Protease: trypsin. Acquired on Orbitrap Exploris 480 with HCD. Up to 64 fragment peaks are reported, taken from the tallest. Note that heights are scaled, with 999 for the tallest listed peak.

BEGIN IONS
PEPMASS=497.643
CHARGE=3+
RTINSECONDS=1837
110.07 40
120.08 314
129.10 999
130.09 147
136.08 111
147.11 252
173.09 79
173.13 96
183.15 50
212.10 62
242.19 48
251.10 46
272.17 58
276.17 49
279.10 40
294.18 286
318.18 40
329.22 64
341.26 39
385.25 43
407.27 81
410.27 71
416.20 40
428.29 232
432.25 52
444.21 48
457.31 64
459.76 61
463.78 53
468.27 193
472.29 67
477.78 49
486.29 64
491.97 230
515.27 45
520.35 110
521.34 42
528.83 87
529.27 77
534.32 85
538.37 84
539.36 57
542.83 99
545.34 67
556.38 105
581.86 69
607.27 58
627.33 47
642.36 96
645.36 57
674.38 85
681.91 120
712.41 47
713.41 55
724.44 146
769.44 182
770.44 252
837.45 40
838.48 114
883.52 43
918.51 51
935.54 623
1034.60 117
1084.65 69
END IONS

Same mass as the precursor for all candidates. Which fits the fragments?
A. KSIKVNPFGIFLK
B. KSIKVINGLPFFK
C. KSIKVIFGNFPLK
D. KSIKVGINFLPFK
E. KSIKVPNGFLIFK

Option E. Matched b and y ion counts: 15 for A, 10 for B, 9 for C, 10 for D and 17 for E.

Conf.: 99%
Peak labels: y1 (147.11); y2 (294.18); y3 (407.27); y4 (520.35); y6 (724.44); y7 (838.48); y8 (935.54); y8^2 (468.27); y9 (1034.60); y10^2 (581.86); y12^2 (681.91); b3 (329.22); b4 (457.31); b5 (556.38); b9^2 (486.29); b10 (1084.65); b10^2 (542.83); y1-H2O (129.10); y1-NH3 (130.09); y2-H2O (276.17); y8-NH3 (918.51); y8-NH3^2 (459.76); b5-H2O (538.37); b9-NH3^2 (477.78); b10-NH3^2 (534.32); p-NH3^3 (491.97); internal PN (212.10); internal IK (242.19); internal GFL (318.18); internal IKV (341.26); internal PNGF (416.20); internal SIKV (428.29); internal PNGFLI (642.36); Imm-F (120.08)